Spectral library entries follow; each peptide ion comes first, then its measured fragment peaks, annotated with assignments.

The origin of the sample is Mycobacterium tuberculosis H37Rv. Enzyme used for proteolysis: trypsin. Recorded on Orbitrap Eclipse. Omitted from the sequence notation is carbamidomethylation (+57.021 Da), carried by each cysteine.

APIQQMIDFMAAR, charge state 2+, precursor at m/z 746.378
110.071,"5"
120.081,"18" <F immonium>
128.226,"5"
129.102,"7"
129.470,"4"
130.065,"7"
136.076,"13"
139.698,"5"
141.067,"6"
141.102,"42" <a(2)>
147.658,"34"
147.679,"7"
158.092,"6" <y(1)-NH3>
169.097,"36" <b(2)>
170.725,"5"
173.129,"8"
175.118,"22" <y(1)>
181.665,"12"
183.149,"36" <internal PI-CO>
185.165,"10"
185.485,"7"
187.071,"7"
187.143,"9"
197.129,"9"
199.070,"6"
201.123,"22"
211.145,"16" <internal PI>
212.104,"14"
215.138,"9"
226.120,"9"
227.101,"6"
242.150,"12" <internal IQ>
246.156,"7" <y(2)>
264.171,"16" <b(3)-H2O>
272.122,"8"
272.171,"8"
282.182,"17" <b(3)>
294.182,"11"
310.954,"7"
326.172,"9"
327.132,"9"
328.746,"6"
339.204,"27" <internal PIQ>
410.241,"26" <b(4)>
427.266,"7"
448.236,"9" <y(4)>
467.262,"14" <internal PIQQ>
484.224,"6"
538.302,"13" <b(5)>
588.276,"8"
595.303,"53" <y(5)>
596.784,"30" <y(10)-H2O++>
644.283,"13"
671.026,"17"
682.349,"7"
689.343,"10"
704.342,"19"
708.310,"14"
710.333,"60" <y(6)>
710.859,"29" <y(12)++>
711.348,"24"
728.414,"9"
742.914,"18"
754.382,"9"
800.428,"9"
818.391,"11"
823.416,"67" <y(7)>
843.937,"49"
882.464,"15"
900.480,"17"
954.456,"86" <y(8)>
957.506,"26"
995.547,"10"
1006.021,"24"
1064.499,"16" <y(9)-H2O>
1065.488,"33" <y(9)-NH3>
1082.513,"100" <y(9)>
1193.548,"38" <y(10)-NH3>
1210.572,"95" <y(10)>
1281.666,"11"
1323.649,"40" <y(11)>
Reliability: secure

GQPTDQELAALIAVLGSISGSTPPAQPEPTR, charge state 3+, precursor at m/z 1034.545
110.278,"3"
110.285,"2"
110.389,"2"
119.049,"7"
129.066,"2"
152.035,"2"
169.060,"6" <b(2)-NH3>
171.113,"3" <internal AV>
172.007,"2"
181.650,"4"
181.670,"5"
185.129,"2" <internal LA>
186.087,"9" <b(2)>
199.107,"2" <internal PT>
201.124,"2" <internal SI>
240.134,"4"
266.149,"2" <internal PPA>
296.125,"2" <internal PTD-H2O>
297.159,"2"
298.211,"2" <internal ALI>
314.134,"3" <internal PTD>
339.202,"3"
356.193,"2" <y(3)-NH3>
373.220,"15" <y(3)>
384.183,"3" <b(4)>
394.208,"8" <internal PPAQ>
395.216,"2"
410.245,"2"
414.202,"2"
442.193,"3" <internal QPTD>
448.238,"3" <y(8)++>
470.242,"5"
470.751,"4"
496.763,"41" <y(9)++>
499.210,"2" <b(5)>
506.247,"2"
523.326,"2"
526.787,"11"
527.208,"2"
554.276,"2"
562.304,"18"
571.241,"6" <internal PTDQE>
599.317,"31" <y(5)>
611.839,"14"
612.341,"14"
619.328,"8"
620.316,"5"
636.407,"2"
646.345,"3"
646.831,"3"
654.423,"2"
654.847,"8"
655.345,"13"
668.368,"4"
668.878,"4"
684.322,"5" <internal PTDQEL>
704.378,"7"
704.879,"7"
727.371,"8" <y(6)>
738.338,"2"
755.356,"6"
756.341,"4"
826.400,"7"
869.401,"3" <b(8)>
870.407,"4"
895.465,"11" <y(8)>
939.479,"10"
940.466,"11"
941.455,"6"
975.504,"4" <y(9)-NH3>
992.517,"100" <y(9)>
995.510,"3"
1011.480,"8" <b(10)>
1052.564,"9"
1054.550,"3"
1093.564,"12" <y(10)>
1106.562,"3" <b(11)-H2O>
1107.548,"3" <b(11)-NH3>
1109.575,"3"
1123.603,"7"
1124.574,"13" <b(11)>
1144.579,"3"
1145.580,"4"
1180.597,"9" <y(11)>
1181.599,"12" <y(11) isotope>
1202.601,"3"
1219.626,"3" <b(12)-H2O>
1220.610,"4" <b(12)-NH3>
1222.664,"7"
1224.656,"3"
1237.623,"28"
1288.631,"4"
1292.655,"2"
1307.660,"3"
1308.667,"7" <b(13)>
1324.652,"28" <y(13)>
1325.652,"31" <y(13) isotope>
1408.755,"6"
1438.746,"3"
1581.785,"3" <y(16)>
Reliability: secure